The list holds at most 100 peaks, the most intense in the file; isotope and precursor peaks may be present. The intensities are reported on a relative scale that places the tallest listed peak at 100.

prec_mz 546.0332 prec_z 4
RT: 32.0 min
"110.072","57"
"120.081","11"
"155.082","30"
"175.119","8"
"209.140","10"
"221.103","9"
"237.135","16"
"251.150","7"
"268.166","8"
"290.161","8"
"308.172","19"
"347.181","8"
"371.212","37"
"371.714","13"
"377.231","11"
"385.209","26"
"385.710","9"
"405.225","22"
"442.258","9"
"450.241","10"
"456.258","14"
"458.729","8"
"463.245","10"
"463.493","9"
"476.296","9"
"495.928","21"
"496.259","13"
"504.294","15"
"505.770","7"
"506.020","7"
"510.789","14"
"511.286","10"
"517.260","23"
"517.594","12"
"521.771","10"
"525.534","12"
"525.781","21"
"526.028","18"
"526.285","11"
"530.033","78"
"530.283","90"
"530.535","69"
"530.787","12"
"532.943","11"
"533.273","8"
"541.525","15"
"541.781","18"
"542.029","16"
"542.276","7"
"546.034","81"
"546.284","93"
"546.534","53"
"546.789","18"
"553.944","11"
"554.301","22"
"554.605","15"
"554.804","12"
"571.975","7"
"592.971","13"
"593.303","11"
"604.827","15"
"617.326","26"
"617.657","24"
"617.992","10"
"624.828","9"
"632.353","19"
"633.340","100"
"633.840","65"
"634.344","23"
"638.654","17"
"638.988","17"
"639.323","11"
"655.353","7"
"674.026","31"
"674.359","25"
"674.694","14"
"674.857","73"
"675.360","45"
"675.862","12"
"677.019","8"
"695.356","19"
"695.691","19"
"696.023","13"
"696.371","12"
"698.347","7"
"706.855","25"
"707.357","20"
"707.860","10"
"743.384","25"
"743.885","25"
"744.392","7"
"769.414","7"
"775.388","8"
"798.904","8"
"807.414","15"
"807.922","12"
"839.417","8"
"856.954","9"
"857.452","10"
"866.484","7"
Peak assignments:
mz,ion
110.072,imm(H)
155.082,b2
175.119,y1
209.140,int HV-CO
237.135,int HV
251.150,int LH
268.166,b3
308.172,int GLH
377.231,a4
385.209,b7^2
385.710,b7^2+i
405.225,b4
442.258,y8^2
456.258,y4
458.729,b8^2
476.296,a5
504.294,b5
510.789,y9^2
511.286,y9^2+i
517.260,y14^3
517.594,y14^3+i
521.771,y19^4
530.033,precursor-CH4SO^4
530.283,precursor-CH4SO^4+i
530.535,precursor-CH4SO^4+2i
530.787,precursor-CH4SO^4+3i
541.525,precursor-H2O^4
541.781,precursor-NH3^4
542.029,precursor-NH3^4+i
542.276,precursor-NH3^4+2i
546.034,precursor^4
546.284,precursor^4+i
546.534,precursor^4+2i
546.789,precursor^4+3i
554.301,y10^2
554.804,y10^2+i
592.971,y16^3
593.303,y16^3+i
604.827,y11^2
624.828,y12-NH3^2
632.353,b6
633.340,y12^2
633.840,y12^2+i
634.344,y12^2+2i
638.654,y17^3
638.988,y17^3+i
639.323,y17^3+2i
674.857,y13-CH4SO^2
675.360,y13-CH4SO^2+i
675.862,y13-CH4SO^2+2i
695.356,y19^3
695.691,y19^3+i
696.023,y19^3+2i
696.371,y6-NH3
698.347,y13-NH3^2
706.855,y13^2
707.357,y13^2+i
707.860,y13^2+2i
743.384,y14-CH4SO^2
743.885,y14-CH4SO^2+i
744.392,y14-CH4SO^2+2i
769.414,b7
775.388,y14^2
807.414,y15-CH4SO^2
807.922,y15-CH4SO^2+i
839.417,y15^2
866.484,y8-NH3
Peptide candidates:
- PGLHVQHM[+15.9949]GTSHGITRPSPR: 0.99
Modifications: oxidation on M8 | Error: +0.7 ppm | Bonds covered: 14 of 19 | Protein: Coiled-coil domain-containing protein 6 (CCDC6, Q16204) | Residues: 396-415 | Species: Homo sapiens | Residues whose order the peaks leave open: G13-R16, P17-P19

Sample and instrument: The origin of the sample is Homo sapiens. Ions fragmented via HCD.